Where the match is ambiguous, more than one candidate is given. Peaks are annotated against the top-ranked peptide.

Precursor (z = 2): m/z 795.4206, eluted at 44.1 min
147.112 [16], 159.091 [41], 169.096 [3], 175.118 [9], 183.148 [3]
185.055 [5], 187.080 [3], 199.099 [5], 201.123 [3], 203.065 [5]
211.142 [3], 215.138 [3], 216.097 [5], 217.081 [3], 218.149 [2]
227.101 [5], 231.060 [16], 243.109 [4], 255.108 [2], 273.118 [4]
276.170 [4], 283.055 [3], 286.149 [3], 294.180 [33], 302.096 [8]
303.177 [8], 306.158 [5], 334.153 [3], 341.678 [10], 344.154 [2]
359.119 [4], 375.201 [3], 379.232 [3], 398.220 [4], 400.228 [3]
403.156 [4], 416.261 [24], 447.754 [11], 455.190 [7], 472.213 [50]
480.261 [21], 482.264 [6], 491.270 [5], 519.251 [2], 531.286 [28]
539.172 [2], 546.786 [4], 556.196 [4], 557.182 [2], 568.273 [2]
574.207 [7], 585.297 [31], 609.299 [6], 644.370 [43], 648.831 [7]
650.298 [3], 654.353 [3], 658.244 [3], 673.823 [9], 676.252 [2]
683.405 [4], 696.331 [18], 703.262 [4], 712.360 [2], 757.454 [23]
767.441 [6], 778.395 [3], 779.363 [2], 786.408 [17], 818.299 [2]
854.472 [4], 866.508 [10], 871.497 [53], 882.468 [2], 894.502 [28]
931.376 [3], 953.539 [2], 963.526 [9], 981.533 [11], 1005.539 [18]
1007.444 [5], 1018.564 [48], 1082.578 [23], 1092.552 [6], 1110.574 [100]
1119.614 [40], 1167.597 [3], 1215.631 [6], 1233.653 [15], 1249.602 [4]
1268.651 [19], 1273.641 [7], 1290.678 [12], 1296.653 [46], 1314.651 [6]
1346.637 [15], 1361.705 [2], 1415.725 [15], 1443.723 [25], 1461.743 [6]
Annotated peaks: y1 +K (147.112), y2 +F (294.180), y3 +W (480.261), y4 +E (609.299), y5 +S (696.331), y8 +PLV (1005.539), y10 +DI (1233.653), b4 (472.213), b5 +I (585.297), b6 2+ +P (341.678), b7 2+ +L (398.220), b8 +V (894.502), b8 2+ (447.754), b9 +S (981.533), b9 2+ (491.270), b10 +E (1110.574), b11 +W (1296.653), b11 2+ (648.831), b12 +F (1443.723), y2-H2O (276.170), y10-H2O (1215.631), y12-H2O (1415.725), b4-NH3 (455.190), b5-NH3 (568.273), b9-H2O (963.526), b9-H2O 2+ (482.264), b10-H2O 2+ (546.786), a8 (866.508), a9 (953.539), a10 (1082.578), a11 (1268.651), precursor-H2O 2+ (786.408), internal IP-CO (183.148), internal IP (211.142), internal SE (217.081), internal WF-CO (306.158), internal WF (334.153), internal PLVSEW (712.360), immonium W (159.091)
Putative peptide: RAEDIPLVSEWFK [99%]
Modified residues: none; Molecular formula: C74H112N18O21; Calculated monoisotopic mass: 1588.8249 Da; Error: +1.1 ppm; Matched intensity: 56%; Bond coverage: 10 of 12; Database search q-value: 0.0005; Observed mass: 1588.827 Da; Order not shown by the fragments: R1-E3

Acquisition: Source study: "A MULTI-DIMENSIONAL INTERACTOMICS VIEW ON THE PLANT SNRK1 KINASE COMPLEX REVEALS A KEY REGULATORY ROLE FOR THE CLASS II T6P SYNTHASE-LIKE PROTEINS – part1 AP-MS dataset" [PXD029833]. Biological source: Arabidopsis thaliana. The proteins had been digested by trypsin.